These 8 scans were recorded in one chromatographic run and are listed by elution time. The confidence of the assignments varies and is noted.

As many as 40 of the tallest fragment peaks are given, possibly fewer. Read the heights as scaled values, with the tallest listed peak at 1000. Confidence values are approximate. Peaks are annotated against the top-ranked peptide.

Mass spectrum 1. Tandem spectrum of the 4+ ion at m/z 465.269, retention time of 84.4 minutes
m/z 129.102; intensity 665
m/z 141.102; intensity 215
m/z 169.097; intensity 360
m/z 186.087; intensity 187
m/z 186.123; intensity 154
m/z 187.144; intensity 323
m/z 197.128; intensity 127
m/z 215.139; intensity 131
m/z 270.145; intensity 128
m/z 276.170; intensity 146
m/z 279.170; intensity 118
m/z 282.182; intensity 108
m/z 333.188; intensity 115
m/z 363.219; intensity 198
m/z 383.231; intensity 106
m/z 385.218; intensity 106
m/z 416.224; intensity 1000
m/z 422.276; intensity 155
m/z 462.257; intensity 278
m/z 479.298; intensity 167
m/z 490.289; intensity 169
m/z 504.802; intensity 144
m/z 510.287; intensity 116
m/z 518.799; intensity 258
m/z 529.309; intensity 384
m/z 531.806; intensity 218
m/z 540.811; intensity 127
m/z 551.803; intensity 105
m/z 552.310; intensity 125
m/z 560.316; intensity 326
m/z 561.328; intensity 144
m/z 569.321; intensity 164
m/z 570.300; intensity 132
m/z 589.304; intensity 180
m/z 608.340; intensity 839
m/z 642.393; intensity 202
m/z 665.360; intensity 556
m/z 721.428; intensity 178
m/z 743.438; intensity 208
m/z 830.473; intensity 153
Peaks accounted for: 422.276 y3 | 608.340 y5 | 721.428 y6 | 186.123 b2 | 385.218 b4 | 570.300 b6 | 462.257 b9++ | 518.799 b10++ | 569.321 b11++ | 129.102 y1-H2O | 169.097 b2-NH3 | 510.287 b10-NH3++ | 560.316 b11-H2O++ | 282.182 internal PAL | 383.231 internal PALT
Best hit: KGQAGQK(cam)PALTIGEFKK
Estimated probability: 0.60
Alternatives: KGQAGQKPALTIGEFK(cam)K (0.05); anything else (0.35)

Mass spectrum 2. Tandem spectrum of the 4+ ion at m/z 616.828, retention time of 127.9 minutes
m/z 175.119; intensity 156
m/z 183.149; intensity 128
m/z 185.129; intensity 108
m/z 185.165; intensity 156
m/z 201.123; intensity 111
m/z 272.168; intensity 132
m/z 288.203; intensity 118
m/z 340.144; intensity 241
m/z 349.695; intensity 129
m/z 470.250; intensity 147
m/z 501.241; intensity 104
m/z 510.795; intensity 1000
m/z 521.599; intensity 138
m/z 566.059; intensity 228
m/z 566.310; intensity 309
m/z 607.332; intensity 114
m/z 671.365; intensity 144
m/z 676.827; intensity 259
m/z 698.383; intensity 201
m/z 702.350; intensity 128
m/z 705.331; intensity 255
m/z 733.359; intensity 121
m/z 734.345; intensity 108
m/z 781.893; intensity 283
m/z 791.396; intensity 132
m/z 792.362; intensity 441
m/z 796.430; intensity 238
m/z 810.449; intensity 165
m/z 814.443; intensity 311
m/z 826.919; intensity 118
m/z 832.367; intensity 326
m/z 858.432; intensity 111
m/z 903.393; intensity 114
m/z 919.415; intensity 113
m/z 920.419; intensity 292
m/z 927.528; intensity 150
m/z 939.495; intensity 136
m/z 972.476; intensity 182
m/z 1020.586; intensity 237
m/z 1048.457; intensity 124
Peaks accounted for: 698.383 y6 | 349.695 y6++ | 566.059 y22++++ | 340.144 b3 | 791.396 b16++ | 826.919 b17++ | 702.350 b21+++ | 566.310 y22++++ M+1
Best hit: MAHLATIGAHHVN(deam)GVAALHSDLVK picked at isotope +1
Estimated probability: 0.35
Alternatives: anything else (0.65)

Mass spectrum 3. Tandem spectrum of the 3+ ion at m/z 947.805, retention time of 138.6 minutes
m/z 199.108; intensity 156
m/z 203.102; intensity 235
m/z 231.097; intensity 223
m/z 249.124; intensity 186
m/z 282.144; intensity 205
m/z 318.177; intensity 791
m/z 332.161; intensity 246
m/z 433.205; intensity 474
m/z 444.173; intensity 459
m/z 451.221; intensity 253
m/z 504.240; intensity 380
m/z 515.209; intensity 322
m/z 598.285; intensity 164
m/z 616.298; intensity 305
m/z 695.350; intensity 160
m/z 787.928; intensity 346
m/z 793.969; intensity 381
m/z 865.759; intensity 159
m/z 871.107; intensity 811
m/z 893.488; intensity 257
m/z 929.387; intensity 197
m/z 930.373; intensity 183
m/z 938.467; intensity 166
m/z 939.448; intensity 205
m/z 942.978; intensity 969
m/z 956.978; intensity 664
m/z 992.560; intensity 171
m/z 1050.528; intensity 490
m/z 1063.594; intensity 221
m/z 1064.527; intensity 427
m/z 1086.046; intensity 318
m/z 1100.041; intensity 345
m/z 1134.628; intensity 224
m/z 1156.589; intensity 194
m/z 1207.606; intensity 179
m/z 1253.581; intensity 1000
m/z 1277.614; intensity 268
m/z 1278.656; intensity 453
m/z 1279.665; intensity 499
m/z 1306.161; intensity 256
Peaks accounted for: 695.350 y5 | 893.488 y7 | 992.560 y8 | 1063.594 y9 | 1134.628 y10 | 942.978 y17++ | 1064.527 y19++ | 1100.041 y20++ | 1156.589 y21++ | 1306.161 y24++ | 871.107 y24+++ | 231.097 b2 | 939.448 b9-H2O | 203.102 a2
Best hit: TEPTTLAS(fo)QPNVDTSHAAVVVQQTYR
Estimated probability: 0.20
Alternatives: TEPTTLASQPNVDTS(fo)HAAVVVQQTYR (0.05); TEPTTLASQPNVDT(fo)SHAAVVVQQTYR (0.05); anything else (0.70)

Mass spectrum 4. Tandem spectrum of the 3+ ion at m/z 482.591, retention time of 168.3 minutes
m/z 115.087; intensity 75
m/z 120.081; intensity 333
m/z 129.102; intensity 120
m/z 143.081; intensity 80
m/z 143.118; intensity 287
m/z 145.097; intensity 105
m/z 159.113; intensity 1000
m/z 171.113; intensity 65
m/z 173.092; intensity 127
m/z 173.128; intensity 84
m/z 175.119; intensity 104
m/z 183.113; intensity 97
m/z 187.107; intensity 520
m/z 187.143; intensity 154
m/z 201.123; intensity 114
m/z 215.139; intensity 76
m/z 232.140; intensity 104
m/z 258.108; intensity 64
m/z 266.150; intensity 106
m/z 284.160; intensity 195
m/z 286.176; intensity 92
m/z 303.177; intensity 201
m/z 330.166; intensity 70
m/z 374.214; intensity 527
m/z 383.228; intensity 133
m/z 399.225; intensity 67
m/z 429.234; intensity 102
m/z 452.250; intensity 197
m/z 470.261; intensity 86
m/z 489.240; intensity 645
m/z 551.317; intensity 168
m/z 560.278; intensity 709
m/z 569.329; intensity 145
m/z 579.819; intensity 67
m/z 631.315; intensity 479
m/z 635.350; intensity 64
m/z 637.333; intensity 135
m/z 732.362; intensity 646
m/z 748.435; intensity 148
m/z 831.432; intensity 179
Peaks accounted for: 175.119 y1 | 232.140 y2 | 303.177 y3 | 374.214 y4 | 489.240 y5 | 560.278 y6 | 631.315 y7 | 732.362 y8 | 831.432 y9 | 187.107 b2 | 286.176 b3 | 159.113 a2 | 115.087 internal AA-CO | 143.081 internal AA | 145.097 internal TA-CO | 173.092 internal TA | 173.128 internal VT-CO | 183.113 internal VT-H2O | 201.123 internal VT | 258.108 internal AAD | 330.166 internal VTT(fo) | 429.234 internal VVTT(fo)
Best hit: SVVTT(fo)VVTAADAAGR
Estimated probability: 0.35
Alternatives: SVVT(fo)TVVTAADAAGR (0.35); anything else (0.30)

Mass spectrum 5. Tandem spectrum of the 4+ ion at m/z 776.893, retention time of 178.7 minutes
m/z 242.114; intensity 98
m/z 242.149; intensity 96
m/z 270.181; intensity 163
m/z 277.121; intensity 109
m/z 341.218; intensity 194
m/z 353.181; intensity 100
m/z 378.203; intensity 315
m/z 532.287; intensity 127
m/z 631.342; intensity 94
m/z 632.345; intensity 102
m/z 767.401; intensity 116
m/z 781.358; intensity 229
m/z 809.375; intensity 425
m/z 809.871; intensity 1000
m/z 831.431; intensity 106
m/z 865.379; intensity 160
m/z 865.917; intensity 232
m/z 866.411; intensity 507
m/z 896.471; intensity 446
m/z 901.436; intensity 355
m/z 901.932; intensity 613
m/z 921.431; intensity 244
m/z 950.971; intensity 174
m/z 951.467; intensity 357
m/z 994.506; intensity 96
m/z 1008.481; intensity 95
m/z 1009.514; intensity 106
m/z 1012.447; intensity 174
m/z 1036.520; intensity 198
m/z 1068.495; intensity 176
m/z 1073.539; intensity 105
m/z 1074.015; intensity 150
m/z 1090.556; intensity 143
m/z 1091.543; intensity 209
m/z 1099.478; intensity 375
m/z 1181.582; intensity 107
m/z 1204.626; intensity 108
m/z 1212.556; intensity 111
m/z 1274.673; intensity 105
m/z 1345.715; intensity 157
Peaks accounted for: 532.287 y4 | 781.358 y13++ | 809.871 y14++ | 866.411 y15++ | 901.932 y16++ | 951.467 y17++ | 1036.520 y19++ | 1090.556 b11 | 1091.543 y20-H2O++ | 1073.539 b11-NH3 | 242.149 internal ALG | 270.181 internal GLV | 341.218 internal GLVA
Best hit: ALTTGVQYAQGLVALGGDDEQLEKDN(deam)NKR
Estimated probability: 0.45
Alternatives: ALTTGVQYAQGLVALGGDDEQLEKDNN(deam)KR (0.40); anything else (0.15)

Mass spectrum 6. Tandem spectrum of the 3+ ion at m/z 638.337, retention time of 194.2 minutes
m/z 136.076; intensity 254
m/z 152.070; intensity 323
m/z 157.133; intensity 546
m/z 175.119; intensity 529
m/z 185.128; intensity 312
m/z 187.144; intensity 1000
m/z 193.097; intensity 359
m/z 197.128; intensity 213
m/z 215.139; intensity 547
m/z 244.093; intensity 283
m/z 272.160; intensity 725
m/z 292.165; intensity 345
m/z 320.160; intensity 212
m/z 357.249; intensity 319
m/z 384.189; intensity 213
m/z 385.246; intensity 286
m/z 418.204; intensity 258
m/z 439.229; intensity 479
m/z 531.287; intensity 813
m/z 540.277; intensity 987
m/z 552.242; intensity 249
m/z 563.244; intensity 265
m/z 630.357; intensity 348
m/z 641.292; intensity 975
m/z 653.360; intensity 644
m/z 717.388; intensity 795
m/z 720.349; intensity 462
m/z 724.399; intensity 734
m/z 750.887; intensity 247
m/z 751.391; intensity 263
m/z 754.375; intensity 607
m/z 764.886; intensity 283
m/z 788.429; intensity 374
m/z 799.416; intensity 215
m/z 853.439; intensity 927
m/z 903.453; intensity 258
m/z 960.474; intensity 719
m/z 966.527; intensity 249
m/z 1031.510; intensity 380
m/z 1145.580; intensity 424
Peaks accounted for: 175.119 y1 | 439.229 y3 | 540.277 y4 | 653.360 y5 | 724.399 y6 | 853.439 y7 | 966.527 y8 | 764.886 y13++ | 215.139 b2 | 272.160 b3 | 385.246 b4 | 197.128 b2-H2O | 187.144 a2 | 357.249 a4 | 157.133 internal AL-CO | 185.128 internal AL | 563.244 internal P(ox)TNAY | 136.076 imm. Y
Best hit: TLGLP(ox)TNAYIEALTYTR
Estimated probability: 0.35
Alternatives: anything else (0.65)

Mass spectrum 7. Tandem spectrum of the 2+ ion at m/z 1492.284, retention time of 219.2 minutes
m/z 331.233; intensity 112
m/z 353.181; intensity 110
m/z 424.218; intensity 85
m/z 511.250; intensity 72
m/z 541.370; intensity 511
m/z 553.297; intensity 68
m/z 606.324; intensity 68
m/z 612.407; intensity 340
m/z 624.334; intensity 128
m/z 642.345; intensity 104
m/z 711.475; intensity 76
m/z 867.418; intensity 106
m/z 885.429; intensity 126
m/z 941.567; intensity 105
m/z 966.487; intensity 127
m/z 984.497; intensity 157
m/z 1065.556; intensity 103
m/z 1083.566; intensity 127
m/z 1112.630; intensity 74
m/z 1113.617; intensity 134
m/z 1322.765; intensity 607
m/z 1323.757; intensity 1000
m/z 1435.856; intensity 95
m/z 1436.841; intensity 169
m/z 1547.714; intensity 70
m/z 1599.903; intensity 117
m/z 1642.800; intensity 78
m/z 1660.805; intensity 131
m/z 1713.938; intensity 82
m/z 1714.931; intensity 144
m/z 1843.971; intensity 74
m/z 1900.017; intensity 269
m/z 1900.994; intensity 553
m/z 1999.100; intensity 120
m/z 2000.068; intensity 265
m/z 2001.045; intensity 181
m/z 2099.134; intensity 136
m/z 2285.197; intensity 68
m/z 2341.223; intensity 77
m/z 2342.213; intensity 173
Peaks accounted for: 331.233 y3 | 541.370 y5 | 612.407 y6 | 711.475 y7 | 941.567 y9 | 1113.617 y11 | 1323.757 y13 | 1436.841 y14 | 1599.903 y15 | 1714.931 y16 | 1843.971 y17 | 1900.994 y18 | 2000.068 y19 | 2099.134 y20 | 2285.197 y22 | 2342.213 y23 | 642.345 b6 | 885.429 b9 | 984.497 b10 | 1083.566 b11 | 1547.714 b15 | 1660.805 b16 | 353.181 b3-H2O | 424.218 b4-H2O | 511.250 b5-H2O | 624.334 b6-H2O | 867.418 b9-H2O | 966.487 b10-H2O | 1065.556 b11-H2O | 1642.800 b16-H2O
Best hit: EQLASLGGEVVGEDYLPLGN(deam)TEVAPIIAK
Estimated probability: 0.95

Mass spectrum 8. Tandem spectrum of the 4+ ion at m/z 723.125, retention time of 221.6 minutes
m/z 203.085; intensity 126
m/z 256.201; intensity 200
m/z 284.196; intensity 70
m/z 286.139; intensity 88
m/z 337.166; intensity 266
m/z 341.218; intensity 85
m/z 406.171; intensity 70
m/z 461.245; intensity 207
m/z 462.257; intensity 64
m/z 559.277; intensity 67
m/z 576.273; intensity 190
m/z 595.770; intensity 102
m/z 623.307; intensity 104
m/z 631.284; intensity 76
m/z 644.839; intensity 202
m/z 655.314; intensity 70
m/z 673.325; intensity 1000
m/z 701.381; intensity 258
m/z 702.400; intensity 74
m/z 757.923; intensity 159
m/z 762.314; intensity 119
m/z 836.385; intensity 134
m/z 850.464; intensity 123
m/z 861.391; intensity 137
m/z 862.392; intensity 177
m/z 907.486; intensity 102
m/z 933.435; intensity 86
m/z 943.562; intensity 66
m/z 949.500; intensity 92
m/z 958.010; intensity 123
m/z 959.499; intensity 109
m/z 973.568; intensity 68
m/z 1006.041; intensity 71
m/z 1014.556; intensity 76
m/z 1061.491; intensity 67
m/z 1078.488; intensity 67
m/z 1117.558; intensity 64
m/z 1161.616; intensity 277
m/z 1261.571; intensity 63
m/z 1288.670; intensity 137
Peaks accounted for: 943.562 y9 | 1288.670 y12 | 644.839 y12++ | 701.381 y13++ | 757.923 y14++ | 850.464 y16++ | 907.486 y17++ | 958.010 y18++ | 1014.556 y19++ | 203.085 b2 | 762.314 b7 | 861.391 b8 | 949.500 y18-NH3++ | 1006.041 y19-NH3++ | 284.196 internal AVL | 862.392 b8 M+1
Best hit: AMLEDMAVLTNGQLITEDAGLKLENAK picked at isotope +1
Estimated probability: 0.90

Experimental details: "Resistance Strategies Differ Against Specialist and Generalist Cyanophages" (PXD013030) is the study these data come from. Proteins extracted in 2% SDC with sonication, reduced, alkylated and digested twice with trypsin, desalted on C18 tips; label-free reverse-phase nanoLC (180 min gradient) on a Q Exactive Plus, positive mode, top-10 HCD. Enzymatic digestion was performed using trypsin. Acquired with HCD fragmentation.